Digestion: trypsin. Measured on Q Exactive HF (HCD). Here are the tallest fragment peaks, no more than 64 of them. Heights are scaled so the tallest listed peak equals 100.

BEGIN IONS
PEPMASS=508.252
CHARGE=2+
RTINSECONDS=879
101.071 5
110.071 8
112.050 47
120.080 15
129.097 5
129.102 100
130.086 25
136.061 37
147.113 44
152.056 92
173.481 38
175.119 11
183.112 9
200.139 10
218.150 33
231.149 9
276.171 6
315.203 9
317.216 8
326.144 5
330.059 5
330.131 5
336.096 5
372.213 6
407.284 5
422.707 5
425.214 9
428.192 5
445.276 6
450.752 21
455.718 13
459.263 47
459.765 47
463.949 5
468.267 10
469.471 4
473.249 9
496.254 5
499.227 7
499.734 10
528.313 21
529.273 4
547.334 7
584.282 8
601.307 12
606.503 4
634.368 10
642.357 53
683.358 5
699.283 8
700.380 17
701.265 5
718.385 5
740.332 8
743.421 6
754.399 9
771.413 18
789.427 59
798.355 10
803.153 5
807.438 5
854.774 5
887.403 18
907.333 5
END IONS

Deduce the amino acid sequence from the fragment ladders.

The 2+ precursor at m/z 508.252 corresponds to a neutral mass of 1014.489 Da.

y ladder from the C-terminus, baseline water + proton = 19.018:
y1 147.113: +128.095 = K
y2 218.150: +71.037 = A
y3 317.216: +99.066 = V
y4 445.276: +128.060 = Q
y(n) 740.332: +295.056 = a gap that this step does not resolve
y(n) 887.403: +147.071 = F
Delta (MH+ - last y): 128.09 = K

b ladder, starting at 1.007 for a proton, read from the N-terminus:
b2 276.171: +275.164 = perhaps F + K (order unknown)
b(n) 699.283: +423.112 = a gap that this step does not resolve
b(n) 798.355: +99.072 = V
Gap from the last b ion to MH+ - H2O: 199.13 = perhaps A + K (order unknown)

Sequence with mass gaps: KF<295.056>QVAK.

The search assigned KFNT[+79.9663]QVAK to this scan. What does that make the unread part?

Gap 295.056 -> NT[+79.9663] (295.057)
The whole peptide comes to 1014.490 Da, against 1014.489 measured.

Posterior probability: 99%
Assigned peaks: 101.071 immonium Q | 120.080 immonium F | 129.102 y1-H2O | 130.086 y1-NH3 | 147.113 y1 | 200.139 y2-H2O | 218.150 y2 | 276.171 b2 | 317.216 y3 | 445.276 y4 | 459.263 precursor-H3PO4²⁺ | 459.765 precursor-H3PO4²⁺+i | 473.249 b4-H3PO4 | 499.734 precursor-NH3²⁺ | 528.313 y5-H3PO4 | 601.307 b5-H3PO4 | 642.357 y6-H3PO4 | 699.283 b5 | 700.380 b6-H3PO4 | 740.332 y6 | 771.413 b7-H3PO4 | 789.427 y7-H3PO4 | 798.355 b6 | 887.403 y7